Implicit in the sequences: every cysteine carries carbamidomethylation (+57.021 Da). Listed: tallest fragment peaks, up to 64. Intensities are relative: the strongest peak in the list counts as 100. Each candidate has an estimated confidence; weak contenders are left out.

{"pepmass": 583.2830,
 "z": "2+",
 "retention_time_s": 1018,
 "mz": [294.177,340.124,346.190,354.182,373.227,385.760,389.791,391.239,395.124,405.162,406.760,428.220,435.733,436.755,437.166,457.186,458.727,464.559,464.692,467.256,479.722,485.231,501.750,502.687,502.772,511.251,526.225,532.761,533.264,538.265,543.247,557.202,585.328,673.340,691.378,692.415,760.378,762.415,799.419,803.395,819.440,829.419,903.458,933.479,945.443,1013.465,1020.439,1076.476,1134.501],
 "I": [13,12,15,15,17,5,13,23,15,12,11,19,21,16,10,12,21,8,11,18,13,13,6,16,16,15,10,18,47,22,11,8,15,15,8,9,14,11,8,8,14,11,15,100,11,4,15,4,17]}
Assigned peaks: 294.18: y2; 391.24: y3; 691.38: y6; 346.19: y6 2+; 762.42: y7; 819.44: y8; 933.48: y9; 532.76: y10 2+; 373.23: y3-H2O; 458.73: y9-NH3 2+; 457.19: b5-H2O
Best candidate: TMNGADGKPFK
Confidence: 0.99
Next best: none
Modified residues: none; Calculated mass: 1164.5597 Da; Error: -7.1 ppm; Cleavages seen: 7 of 10; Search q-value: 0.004; From protein: Arginine--tRNA ligase (argS, B8H4W0); Observed mass: 1164.551 Da; Specificity: one end was not made by the enzyme; Order not fixed by the main ion series: D6-K8, F10-K11

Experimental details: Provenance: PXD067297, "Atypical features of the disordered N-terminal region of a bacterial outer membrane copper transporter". Source species: Caulobacter vibrioides NA1000. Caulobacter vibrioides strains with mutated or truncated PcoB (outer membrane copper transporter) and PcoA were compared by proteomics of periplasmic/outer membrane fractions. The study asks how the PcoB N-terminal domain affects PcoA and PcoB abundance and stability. The sample: strain: NA1000; medium: PYE. The enzyme used for digestion was trypsin. The mass spectrometer used for acquisition was timsTOF Pro.